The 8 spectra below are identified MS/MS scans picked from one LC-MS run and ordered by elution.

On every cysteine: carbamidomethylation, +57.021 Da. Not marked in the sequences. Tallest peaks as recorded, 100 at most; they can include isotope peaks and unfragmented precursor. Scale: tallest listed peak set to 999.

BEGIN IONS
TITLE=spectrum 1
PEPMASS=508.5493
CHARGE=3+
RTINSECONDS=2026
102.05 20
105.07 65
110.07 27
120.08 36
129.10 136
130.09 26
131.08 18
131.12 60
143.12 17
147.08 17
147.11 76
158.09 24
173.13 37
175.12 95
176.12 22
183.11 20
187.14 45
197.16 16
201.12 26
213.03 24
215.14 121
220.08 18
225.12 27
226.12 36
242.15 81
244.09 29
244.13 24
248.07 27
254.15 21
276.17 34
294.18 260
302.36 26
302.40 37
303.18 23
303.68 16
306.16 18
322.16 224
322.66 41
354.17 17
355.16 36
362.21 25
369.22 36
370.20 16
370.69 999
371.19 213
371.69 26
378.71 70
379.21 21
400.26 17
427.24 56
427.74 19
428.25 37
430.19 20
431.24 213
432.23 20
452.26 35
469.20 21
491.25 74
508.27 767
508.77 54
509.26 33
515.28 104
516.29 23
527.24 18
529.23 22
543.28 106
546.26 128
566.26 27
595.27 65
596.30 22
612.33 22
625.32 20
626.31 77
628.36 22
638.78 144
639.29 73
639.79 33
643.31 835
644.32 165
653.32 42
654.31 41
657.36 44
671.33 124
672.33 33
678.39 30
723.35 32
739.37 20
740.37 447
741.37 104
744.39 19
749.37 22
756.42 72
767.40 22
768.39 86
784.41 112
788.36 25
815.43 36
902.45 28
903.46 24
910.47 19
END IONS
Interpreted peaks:
175.12  y1
595.27  y9 2+
638.78  y10 2+
248.07  b2
158.09  y1-NH3
739.37  y6-NH3
370.20  y6-NH3 2+
220.08  a2
176.12  y1 13C
639.29  y10 2+ 13C
639.79  y10 2+ 13C2
Candidate: SCSCCLCPARPR
Estimated probability: 0.90
Modified residues: only the fixed ones | Cleavages seen: 3 of 11

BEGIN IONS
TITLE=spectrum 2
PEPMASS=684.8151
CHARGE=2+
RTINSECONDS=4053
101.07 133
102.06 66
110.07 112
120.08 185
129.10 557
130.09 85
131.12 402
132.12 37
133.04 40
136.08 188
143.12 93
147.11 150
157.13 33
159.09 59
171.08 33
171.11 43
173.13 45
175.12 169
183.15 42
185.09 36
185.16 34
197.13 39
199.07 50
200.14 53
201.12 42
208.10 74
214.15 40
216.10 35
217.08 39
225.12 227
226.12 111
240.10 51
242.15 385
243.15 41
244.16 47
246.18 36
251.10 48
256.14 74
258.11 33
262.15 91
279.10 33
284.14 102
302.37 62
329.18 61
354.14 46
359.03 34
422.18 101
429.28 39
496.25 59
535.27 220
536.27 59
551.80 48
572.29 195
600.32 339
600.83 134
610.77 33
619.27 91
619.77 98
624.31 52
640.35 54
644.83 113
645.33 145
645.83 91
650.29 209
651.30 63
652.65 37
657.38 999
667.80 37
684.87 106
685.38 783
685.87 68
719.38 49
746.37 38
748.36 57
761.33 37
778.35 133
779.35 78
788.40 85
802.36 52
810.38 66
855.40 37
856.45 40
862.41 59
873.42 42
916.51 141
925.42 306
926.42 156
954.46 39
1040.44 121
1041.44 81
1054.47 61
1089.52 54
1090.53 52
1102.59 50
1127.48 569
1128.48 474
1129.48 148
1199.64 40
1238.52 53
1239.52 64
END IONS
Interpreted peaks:
175.12  y1
262.15  y2
422.18  y3
535.27  y4
650.29  y5
778.35  y6
925.42  y7
1040.44  y8
1127.48  y9
242.15  b2
329.18  b3
761.33  y6-NH3
1238.52  y10-NH3
619.27  y10-H2O 2+
225.12  b2-NH3
214.15  a2
101.07  immonium Q
120.08  immonium F
133.04  immonium C(cam)
243.15  b2 13C
536.27  y4 13C
619.77  y10-H2O 2+ 13C
651.30  y5 13C
779.35  y6 13C
926.42  y7 13C
1041.44  y8 13C
1128.48  y9 13C
1129.48  y9 13C2
1239.52  y10-NH3 13C
Candidate: LQSDFQDLCSR
Estimated probability: 0.99
Modified residues: only the fixed ones | Cleavages seen: 9 of 10 | Species: Mus musculus
Probably mixed in: STQEDWQSFSR, 2+, precursor 685.80. Ions: y4 496.25, y5 624.31, y6 810.38, y8 1054.47

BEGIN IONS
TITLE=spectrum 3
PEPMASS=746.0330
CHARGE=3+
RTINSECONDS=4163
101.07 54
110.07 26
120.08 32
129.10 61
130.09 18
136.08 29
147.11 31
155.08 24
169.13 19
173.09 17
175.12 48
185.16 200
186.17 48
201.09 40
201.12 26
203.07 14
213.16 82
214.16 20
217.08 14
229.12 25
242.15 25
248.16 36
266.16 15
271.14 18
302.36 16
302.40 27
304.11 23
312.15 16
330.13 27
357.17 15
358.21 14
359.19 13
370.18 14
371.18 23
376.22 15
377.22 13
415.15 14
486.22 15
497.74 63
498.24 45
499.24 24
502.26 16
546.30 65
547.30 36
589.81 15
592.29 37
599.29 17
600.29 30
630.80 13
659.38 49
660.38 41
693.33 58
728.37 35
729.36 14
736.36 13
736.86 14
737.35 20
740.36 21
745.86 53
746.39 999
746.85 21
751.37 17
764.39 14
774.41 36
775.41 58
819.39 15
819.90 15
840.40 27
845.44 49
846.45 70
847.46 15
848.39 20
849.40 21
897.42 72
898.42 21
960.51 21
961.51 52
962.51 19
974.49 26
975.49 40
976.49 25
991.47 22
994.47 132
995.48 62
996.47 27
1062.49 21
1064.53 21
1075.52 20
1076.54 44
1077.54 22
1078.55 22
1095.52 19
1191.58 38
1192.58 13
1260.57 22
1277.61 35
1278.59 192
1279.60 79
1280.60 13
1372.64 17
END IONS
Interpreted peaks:
175.12  y1
592.29  y5
693.33  y6
840.40  y7
897.42  y8
994.47  y9
497.74  y9 2+
1095.52  y10
1372.64  y12
819.39  y14 2+
229.12  b2
357.17  b3
486.22  b4
736.36  b6
358.21  y3-NH3
1191.58  y11-H2O
846.45  b7-H2O
201.12  a2
740.36  p-NH3 3+
101.07  immonium Q
110.07  immonium H
120.08  immonium F
136.08  immonium Y
498.24  y9 2+ 13C
819.90  y14 2+ 13C
847.46  b7-H2O 13C
898.42  y8 13C
995.48  y9 13C
996.47  y9 13C2
1192.58  y11-H2O 13C
Candidate: IDQEIHKYNTPGFTGCLSR
Estimated probability: 0.99
Modified residues: only the fixed ones | Cleavages seen: 13 of 18
Probably mixed in: VISDTEADIGSNLR, 2+, precursor 745.38. Ions: b2 213.16, y5 546.30, y6 659.38, y7 774.41, y8 845.44, y9 974.49, y10 1075.52

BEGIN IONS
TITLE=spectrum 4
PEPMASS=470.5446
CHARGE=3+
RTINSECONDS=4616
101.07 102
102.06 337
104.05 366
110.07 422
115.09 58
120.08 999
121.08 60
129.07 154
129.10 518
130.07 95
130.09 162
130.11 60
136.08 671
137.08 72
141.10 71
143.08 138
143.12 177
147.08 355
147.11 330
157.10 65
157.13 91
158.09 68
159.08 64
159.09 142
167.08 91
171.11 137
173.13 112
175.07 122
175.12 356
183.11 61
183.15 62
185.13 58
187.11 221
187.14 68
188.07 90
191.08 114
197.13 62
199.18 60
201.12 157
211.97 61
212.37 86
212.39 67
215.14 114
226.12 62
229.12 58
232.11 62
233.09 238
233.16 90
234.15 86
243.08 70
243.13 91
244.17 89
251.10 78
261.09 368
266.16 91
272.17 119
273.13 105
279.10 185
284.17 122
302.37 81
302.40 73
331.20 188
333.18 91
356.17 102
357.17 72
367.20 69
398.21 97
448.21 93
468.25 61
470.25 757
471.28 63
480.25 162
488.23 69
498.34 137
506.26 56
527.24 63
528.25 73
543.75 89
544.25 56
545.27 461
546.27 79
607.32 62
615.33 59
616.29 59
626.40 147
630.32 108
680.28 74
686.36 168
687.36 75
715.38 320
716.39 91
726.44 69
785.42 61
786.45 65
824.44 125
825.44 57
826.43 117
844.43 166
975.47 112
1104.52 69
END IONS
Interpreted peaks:
147.11  y1
284.17  y2
398.21  y3
545.27  y4
715.38  y6
844.43  y7
975.47  y8
488.23  y8 2+
1104.52  y9
175.07  b2
129.10  y1-H2O
130.09  y1-NH3
266.16  y2-H2O
528.25  y4-NH3
826.43  y7-H2O
543.75  y9-H2O 2+
147.08  a2
102.06  immonium E
104.05  immonium M
110.07  immonium H
120.08  immonium F
121.08  immonium F 13C
130.11  y1-H2O 13C
544.25  y9-H2O 2+ 13C
546.27  y4 13C
716.39  y6 13C
Candidate: SSMEMEGIFNHK
Estimated probability: 0.99
Modified residues: none | Cleavages seen: 9 of 11

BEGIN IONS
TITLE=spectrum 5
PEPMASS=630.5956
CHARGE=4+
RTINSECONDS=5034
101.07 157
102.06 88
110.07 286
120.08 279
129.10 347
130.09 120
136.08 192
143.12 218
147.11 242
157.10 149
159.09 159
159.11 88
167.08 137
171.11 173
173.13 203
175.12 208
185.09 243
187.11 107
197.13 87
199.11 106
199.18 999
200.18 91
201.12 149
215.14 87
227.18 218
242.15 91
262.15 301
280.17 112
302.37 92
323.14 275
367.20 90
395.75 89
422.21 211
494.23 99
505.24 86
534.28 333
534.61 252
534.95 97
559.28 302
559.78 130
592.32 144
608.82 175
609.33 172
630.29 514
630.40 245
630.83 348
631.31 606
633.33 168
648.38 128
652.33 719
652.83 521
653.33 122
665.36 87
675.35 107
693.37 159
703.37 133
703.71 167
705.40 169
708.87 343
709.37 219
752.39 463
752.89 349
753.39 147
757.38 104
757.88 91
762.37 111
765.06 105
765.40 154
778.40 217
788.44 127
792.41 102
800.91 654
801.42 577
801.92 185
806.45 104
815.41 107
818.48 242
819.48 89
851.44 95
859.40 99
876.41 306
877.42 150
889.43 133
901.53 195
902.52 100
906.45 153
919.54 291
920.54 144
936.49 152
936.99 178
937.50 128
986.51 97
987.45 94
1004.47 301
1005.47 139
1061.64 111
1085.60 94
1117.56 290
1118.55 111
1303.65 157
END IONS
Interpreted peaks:
175.12  y1
262.15  y2
505.24  y4
633.33  y5
762.37  y6
876.41  y7
1004.47  y8
1117.56  y9
559.28  y9 2+
608.82  y10 2+
1303.65  y11
652.33  y11 2+
708.87  y12 2+
752.39  y13 2+
800.91  y14 2+
534.28  y14 3+
851.44  y15 2+
936.49  y17 2+
703.37  y19 3+
765.06  y21 3+
227.18  b2
648.38  b6
705.40  b7
818.48  b8
919.54  b9
859.40  y7-NH3
987.45  y8-NH3
494.23  y8-NH3 2+
792.41  y14-NH3 2+
901.53  b9-H2O
902.52  b9-NH3
1085.60  b11-H2O
199.18  a2
129.10  internal-VG-CO
143.12  internal-IG-CO
157.10  internal-VG
159.11  internal-SV-CO
167.08  internal-PS-H2O
171.11  internal-IG
173.13  internal-SI-CO
185.09  internal-PS
187.11  internal-SV
197.13  internal-LT-H2O
199.11  internal-TP
201.12  internal-SI
215.14  internal-LT
242.15  internal-LQ
323.14  internal-GQH
422.21  internal-GQHV
101.07  immonium Q
102.06  immonium E
110.07  immonium H
200.18  a2 13C
534.61  y14 3+ 13C
534.95  y14 3+ 13C2
559.78  y9 2+ 13C
609.33  y10 2+ 13C
652.83  y11 2+ 13C
653.33  y11 2+ 13C2
703.71  y19 3+ 13C
709.37  y12 2+ 13C
752.89  y13 2+ 13C
753.39  y13 2+ 13C2
765.40  y21 3+ 13C
801.42  y14 2+ 13C
801.92  y14 2+ 13C2
819.48  b8 13C
877.42  y7 13C
920.54  b9 13C
936.99  y17 2+ 13C
937.50  y17 2+ 13C2
1005.47  y8 13C
1118.55  y9 13C
Candidate: LIGQHVGLTPSISVLQNEKNESR
Estimated probability: 0.99
Modified residues: none | Cleavages seen: 18 of 22

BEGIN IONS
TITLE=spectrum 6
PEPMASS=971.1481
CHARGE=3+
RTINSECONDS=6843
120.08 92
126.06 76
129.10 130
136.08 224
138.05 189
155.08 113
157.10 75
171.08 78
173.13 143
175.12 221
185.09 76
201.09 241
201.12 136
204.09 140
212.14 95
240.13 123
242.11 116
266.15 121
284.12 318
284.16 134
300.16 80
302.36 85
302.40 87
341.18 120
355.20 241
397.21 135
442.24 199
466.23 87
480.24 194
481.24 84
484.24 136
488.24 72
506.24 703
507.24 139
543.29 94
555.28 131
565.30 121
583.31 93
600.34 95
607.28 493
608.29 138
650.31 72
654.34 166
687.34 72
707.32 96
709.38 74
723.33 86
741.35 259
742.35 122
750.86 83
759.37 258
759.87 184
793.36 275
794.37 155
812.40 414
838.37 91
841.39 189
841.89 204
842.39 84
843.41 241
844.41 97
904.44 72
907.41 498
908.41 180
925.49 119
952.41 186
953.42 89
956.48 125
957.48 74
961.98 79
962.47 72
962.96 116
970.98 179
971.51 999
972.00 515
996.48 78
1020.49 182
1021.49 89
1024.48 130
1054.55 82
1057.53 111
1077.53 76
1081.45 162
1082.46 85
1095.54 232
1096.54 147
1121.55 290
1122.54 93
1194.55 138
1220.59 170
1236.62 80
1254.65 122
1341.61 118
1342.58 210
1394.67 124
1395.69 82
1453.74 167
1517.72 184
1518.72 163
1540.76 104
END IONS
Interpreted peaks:
175.12  y1
506.24  y4
607.28  y5
793.36  y6
907.41  y7
1020.49  y8
1121.55  y9
759.37  y13 2+
201.09  b2
300.16  b3
397.21  b4
484.24  b5
583.31  b6
654.34  b7
442.24  y4-CH4SO
543.29  y5-CH4SO
843.41  y7-CH4SO
1057.53  y9-CH4SO
1453.74  y13-CH4SO
750.86  y13-NH3 2+
466.23  b5-H2O
565.30  b6-H2O
242.11  internal-PSG
266.15  internal-VPS-H2O
284.12  internal-PGE
284.16  internal-VPS
355.20  internal-AVPS
507.24  y4 13C
608.29  y5 13C
759.87  y13 2+ 13C
794.37  y6 13C
844.41  y7-CH4SO 13C
908.41  y7 13C
1021.49  y8 13C
1122.54  y9 13C
Candidate: EAVPSVAPSGLSGGGGAPGELTINWTPM[Oxidation]SR
Estimated probability: 0.99
Modified residues: oxidation on M28 | Cleavages seen: 14 of 29 | Species: Mus musculus

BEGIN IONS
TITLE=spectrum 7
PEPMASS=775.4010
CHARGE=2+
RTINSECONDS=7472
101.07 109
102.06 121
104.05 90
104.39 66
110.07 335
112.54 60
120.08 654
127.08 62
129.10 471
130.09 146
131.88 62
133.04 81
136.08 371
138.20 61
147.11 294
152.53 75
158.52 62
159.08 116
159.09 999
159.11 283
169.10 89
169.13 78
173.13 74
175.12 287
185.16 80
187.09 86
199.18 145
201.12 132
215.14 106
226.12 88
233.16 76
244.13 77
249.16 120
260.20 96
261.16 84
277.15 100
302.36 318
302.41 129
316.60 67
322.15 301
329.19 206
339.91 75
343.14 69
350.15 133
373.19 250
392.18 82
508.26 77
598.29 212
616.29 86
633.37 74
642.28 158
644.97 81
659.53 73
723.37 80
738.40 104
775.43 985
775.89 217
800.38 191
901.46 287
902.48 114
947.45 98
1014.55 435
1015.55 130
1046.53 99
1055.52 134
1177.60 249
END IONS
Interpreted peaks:
147.11  y1
260.20  y2
738.40  y6
901.46  y7
1014.55  y8
1177.60  y9
373.19  b3
129.10  y1-H2O
130.09  y1-NH3
723.37  y11-NH3 2+
169.10  b2-H2O
159.11  a2
392.18  internal-DYI
136.08  immonium Y
159.09  immonium W
902.48  y7 13C
1015.55  y8 13C
Candidate: SVWYIYSDYIIK
Estimated probability: 0.99
Modified residues: none | Cleavages seen: 6 of 11 | Species: Rattus norvegicus

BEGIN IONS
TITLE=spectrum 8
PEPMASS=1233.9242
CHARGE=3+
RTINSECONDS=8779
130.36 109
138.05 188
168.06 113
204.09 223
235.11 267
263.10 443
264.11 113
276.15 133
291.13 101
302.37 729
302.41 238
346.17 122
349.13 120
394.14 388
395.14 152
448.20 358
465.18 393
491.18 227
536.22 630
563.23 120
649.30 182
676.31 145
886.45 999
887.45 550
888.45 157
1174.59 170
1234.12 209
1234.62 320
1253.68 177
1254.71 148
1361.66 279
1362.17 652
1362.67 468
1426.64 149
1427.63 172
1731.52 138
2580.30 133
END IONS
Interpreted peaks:
276.15  y2
448.20  y4
563.23  y5
676.31  y6
886.45  y8
1361.66  y24 2+
263.10  b2
394.14  b3
465.18  b4
536.22  b5
649.30  b6
235.11  a2
491.18  internal-PYDD
264.11  b2 13C
395.14  b3 13C
887.45  y8 13C
888.45  y8 13C2
1362.17  y24 2+ 13C
1362.67  y24 2+ 13C2
Candidate: DFMAALEAEPYDDIVGETVEKTEFIPLLDGDEK
Estimated probability: 0.90
Modified residues: none | Cleavages seen: 11 of 32

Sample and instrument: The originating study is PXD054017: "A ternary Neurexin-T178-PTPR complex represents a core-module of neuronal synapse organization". The study's record names Mus musculus and Rattus norvegicus. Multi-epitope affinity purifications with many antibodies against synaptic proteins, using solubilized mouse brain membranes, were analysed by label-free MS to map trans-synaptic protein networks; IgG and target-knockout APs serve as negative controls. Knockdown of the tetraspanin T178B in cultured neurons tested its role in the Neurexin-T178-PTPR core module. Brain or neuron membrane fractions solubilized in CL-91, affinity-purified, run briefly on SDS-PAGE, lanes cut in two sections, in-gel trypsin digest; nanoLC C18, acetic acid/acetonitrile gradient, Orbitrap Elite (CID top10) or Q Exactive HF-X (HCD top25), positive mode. Experimental condition: material: brain membrane fraction; treatment: none (input membranes); method: Q Exactive HF-X, HCD top25. Protease for the digest: trypsin. Which fragmentation method? HCD.